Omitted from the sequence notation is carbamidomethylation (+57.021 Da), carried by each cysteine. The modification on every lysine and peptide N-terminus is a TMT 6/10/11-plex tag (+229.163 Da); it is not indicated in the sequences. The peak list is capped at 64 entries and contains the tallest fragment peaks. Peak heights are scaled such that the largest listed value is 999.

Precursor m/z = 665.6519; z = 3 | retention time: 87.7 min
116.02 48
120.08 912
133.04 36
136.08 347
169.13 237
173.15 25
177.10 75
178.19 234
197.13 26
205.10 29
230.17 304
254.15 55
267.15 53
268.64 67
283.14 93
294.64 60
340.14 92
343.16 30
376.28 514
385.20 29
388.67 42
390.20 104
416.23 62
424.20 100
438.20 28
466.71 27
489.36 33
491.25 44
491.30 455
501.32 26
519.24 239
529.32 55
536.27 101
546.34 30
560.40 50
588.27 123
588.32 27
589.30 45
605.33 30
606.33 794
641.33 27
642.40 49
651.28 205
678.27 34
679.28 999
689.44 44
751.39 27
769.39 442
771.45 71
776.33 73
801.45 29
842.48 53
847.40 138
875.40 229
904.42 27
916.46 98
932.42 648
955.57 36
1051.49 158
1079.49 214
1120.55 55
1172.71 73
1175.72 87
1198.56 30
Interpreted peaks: 120.08 is imm F; 133.04 is imm C(cam); 136.08 is imm Y; 169.13 is internal PV-CO; 177.10 is internal GF-CO; 197.13 is internal PV; 205.10 is internal GF; 230.17 is whole tag; 254.15 is internal PVG; 376.28 is y1; 385.20 is y4²⁺; 390.20 is b1; 491.25 is a2; 491.30 is y2; 519.24 is b2; 588.32 is y3-H2O; 589.30 is y3-NH3; 606.33 is y3; 651.28 is a3; 679.28 is b3; 751.39 is y4-H2O; 769.39 is y4; 776.33 is b4; 847.40 is a5; 875.40 is b5; 904.42 is a6; 916.46 is y5; 932.42 is b6; 1051.49 is a7; 1079.49 is b7; 1120.55 is y7
Sequence: CECPVGFFYN(+0.98)DK - 99%
PTMs: deamidation on N10 | Molecular formula: C84[13C]8H133N17[15N]2O26S2 | Monoisotopic mass: 1993.9320 Da | Organism: Homo sapiens

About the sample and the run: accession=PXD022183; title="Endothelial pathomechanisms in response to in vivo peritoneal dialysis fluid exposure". organism=Homo sapiens. The protease used was trypsin. Acquired on Q Exactive with HCD.